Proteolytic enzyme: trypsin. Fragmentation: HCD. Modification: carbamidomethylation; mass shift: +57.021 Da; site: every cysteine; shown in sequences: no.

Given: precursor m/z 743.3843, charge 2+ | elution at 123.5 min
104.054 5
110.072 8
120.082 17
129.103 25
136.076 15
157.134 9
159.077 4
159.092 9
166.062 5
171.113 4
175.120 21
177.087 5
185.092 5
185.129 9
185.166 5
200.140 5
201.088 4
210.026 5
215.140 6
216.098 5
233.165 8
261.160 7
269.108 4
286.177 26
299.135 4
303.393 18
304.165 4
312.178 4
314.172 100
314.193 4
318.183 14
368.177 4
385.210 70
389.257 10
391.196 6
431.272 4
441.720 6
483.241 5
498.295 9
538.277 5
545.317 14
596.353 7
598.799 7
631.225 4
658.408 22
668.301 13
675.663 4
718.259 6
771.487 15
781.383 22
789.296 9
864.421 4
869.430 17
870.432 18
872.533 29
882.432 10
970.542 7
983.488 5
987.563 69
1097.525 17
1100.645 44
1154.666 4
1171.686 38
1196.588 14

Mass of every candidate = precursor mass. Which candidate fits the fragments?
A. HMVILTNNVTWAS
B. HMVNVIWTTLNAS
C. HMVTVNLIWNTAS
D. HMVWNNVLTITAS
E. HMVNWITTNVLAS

E, HMVNWITTNVLAS. Matched fragment ions of the b and y series: 3 for A, 3 for B, 3 for C, 4 for D and 12 for E.

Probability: 0.99
Fragment assignments:
  104.05 imm(M)
  110.07 imm(H)
  159.08 y2-H2O+
  159.09 imm(W)
  177.09 y2+
  269.11 b2+
  368.18 b3+
  391.20 b6++
  441.72 b7++
  483.24 b8-H2O++
  598.80 b10++
  668.30 b5+
  781.38 b6+
  864.42 b7-H2O+
  882.43 b7+
  983.49 b8+
  1097.53 b9+
  1196.59 b10+